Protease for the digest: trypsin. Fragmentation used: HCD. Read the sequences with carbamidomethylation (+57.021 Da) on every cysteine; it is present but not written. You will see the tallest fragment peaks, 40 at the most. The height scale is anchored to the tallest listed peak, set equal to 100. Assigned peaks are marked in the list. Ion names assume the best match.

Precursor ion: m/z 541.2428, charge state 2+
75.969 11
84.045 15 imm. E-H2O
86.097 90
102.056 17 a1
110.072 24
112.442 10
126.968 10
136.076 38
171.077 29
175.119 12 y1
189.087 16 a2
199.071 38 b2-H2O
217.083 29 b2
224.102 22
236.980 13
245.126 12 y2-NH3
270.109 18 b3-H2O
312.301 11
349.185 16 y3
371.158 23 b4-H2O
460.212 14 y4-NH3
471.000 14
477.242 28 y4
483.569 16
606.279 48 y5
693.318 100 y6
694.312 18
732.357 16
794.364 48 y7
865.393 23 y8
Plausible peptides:
1. ESATSEQSSR (prob. 99%)
Modifications: none; Formula: C40H68N14O21; Calculated mass: 1080.4683 Da; Intensity explained: 58%; Cleavages seen: 7 of 9; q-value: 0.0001; Measured neutral mass: 1080.471 Da; Residues whose order the peaks leave open: E1-S2